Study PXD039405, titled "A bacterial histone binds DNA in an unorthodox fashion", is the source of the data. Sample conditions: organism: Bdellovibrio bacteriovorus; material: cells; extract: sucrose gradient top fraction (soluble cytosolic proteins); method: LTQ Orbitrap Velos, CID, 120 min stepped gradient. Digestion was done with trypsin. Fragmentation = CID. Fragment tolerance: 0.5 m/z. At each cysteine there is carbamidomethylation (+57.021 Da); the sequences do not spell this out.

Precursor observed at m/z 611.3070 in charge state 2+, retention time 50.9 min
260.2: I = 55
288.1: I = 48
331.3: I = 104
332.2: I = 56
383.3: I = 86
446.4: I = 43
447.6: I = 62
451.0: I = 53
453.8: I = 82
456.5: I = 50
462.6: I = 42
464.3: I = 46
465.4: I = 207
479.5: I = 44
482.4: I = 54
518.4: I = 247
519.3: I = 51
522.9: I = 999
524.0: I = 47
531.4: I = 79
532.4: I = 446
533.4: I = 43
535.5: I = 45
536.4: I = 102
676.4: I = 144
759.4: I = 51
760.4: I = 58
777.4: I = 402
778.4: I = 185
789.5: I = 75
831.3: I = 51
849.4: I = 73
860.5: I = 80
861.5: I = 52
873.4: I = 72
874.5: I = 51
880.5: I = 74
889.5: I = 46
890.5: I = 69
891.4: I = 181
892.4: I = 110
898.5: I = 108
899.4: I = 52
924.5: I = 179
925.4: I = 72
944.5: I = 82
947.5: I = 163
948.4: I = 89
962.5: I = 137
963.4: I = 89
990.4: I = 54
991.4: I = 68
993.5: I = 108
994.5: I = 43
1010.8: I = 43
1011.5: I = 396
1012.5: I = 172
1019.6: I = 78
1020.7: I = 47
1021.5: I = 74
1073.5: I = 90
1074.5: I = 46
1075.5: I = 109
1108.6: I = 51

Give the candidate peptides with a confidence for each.
LPSM(ox)TESEAIK
Confidence in the match: firm, 99%

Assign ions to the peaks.
260.2,y_2
331.3,y_3
453.8,y_8-H2O^2+
676.4,y_6
759.4,y_7-H2O
760.4,y_7-NH3
777.4,y_7
778.4,y_7 13C
873.4,b_8-H2O
874.5,b_8-H2O 13C
891.4,b_8
892.4,b_8 13C
924.5,y_8
925.4,y_8 13C
944.5,b_9-H2O
962.5,b_9
963.4,b_9 13C
993.5,y_9-H2O
1011.5,y_9
1012.5,y_9 13C
1075.5,b_10
1108.6,y_10